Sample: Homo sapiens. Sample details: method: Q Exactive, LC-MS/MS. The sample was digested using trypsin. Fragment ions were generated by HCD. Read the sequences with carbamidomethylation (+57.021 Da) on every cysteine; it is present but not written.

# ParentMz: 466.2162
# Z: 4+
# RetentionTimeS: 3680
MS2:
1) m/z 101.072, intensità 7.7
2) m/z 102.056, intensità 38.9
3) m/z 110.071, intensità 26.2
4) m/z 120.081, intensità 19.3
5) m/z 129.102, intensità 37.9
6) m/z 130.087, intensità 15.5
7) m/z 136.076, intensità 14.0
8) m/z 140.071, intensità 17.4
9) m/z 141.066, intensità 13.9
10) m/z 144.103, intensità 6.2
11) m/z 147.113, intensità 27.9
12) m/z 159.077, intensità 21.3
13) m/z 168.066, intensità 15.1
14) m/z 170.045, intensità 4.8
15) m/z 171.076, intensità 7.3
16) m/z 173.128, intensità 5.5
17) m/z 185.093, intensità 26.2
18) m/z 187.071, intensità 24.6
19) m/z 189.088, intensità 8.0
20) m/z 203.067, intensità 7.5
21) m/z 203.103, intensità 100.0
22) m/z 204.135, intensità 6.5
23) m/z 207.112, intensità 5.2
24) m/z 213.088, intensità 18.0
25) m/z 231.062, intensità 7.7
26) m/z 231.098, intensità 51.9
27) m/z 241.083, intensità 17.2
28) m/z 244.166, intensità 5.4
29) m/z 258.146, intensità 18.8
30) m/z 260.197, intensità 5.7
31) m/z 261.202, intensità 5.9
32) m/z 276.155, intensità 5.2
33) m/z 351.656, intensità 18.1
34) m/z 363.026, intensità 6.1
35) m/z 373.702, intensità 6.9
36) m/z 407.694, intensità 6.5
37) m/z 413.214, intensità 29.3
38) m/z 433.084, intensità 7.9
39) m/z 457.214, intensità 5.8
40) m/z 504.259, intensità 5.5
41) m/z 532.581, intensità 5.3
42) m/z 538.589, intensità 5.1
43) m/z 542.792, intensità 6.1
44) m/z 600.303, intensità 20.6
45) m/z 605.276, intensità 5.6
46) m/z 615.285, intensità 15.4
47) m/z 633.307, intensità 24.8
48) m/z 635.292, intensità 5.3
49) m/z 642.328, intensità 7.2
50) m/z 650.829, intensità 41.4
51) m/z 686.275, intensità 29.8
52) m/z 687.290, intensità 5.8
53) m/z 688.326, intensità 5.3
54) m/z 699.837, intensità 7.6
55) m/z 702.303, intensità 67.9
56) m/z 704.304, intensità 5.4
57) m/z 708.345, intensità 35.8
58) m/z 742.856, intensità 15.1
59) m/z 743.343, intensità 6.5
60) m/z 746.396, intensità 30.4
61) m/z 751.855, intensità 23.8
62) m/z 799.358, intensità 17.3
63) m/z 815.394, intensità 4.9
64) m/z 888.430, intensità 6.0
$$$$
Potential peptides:
1. TEESDTDRLLSSDHEK - 99%
Mods: none
Error: +1.1 ppm
Matched intensity: 58%
Cleavages seen: 11 of 15
Source protein: Growth hormone receptor (GHR, P10912)
Protein's organism: Homo sapiens
Measured neutral mass: 1860.836 Da
Order not fixed by the main ion series: T1-E2, R8-L9, S11-D13
Fragment matches:
imm(E): 102.056
imm(H): 110.071
y1-H2O: 129.102
y1-NH3: 130.087
y1: 147.113
int. SD: 203.067
a2: 203.103
y3++: 207.112
b2-H2O: 213.088
b2: 231.098
y2-H2O: 258.146
y2: 276.155
y6++: 351.656
y3: 413.214
y9++: 542.792
y10++: 600.303
y11++: 650.829
y12-NH3++: 699.837
y6: 702.303
y12++: 708.345
y13-H2O++: 742.856
y13-NH3++: 743.343
y13++: 751.855
y7: 815.394